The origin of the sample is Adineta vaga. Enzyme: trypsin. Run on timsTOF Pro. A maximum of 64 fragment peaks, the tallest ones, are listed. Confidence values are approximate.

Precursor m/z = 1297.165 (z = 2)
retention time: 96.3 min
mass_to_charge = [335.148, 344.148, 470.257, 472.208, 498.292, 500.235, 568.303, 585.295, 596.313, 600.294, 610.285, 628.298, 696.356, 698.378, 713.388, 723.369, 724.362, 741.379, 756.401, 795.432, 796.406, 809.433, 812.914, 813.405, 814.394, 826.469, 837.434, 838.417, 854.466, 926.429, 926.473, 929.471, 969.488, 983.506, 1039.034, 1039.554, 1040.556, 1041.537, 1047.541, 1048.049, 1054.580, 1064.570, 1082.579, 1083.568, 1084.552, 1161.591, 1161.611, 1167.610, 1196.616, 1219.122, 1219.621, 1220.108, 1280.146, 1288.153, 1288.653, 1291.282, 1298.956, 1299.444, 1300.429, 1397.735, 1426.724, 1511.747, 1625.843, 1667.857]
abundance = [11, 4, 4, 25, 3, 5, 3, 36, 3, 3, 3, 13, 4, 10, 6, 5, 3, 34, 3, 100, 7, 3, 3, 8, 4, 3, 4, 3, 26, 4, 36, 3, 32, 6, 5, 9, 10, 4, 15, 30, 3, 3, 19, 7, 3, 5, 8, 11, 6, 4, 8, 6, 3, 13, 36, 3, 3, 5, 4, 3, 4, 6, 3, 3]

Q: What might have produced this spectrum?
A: GVDLDQLLDLNTEQLMPLLHC(cam)R 0.98

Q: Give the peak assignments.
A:
795.432 y6
1288.653 p-NH3^2
585.295 y4
926.473 y7
741.379 b7
969.488 b9
1048.049 y17^2+i
854.466 b8
472.208 y3
1082.579 b10
1047.541 y17^2
628.298 b6
1288.153 p-H2O^2
335.148 y2
1167.610 y9
698.378 y5
1040.556 y8+i
1039.554 y8
1219.621 y20^2+i
713.388 a7
1511.747 y12
983.506 y16^2
1196.616 b11
723.369 b7-H2O
1039.034 y17-NH3^2
1161.591 y19^2
500.235 b5
344.148 int. DLD
837.434 b8-NH3
1426.724 b13
1219.122 y20^2
1054.580 a10
724.362 b7-NH3
826.469 a8
1064.570 b10-H2O
1667.857 b15
610.285 b6-H2O
812.914 y13^2

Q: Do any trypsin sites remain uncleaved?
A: It has none.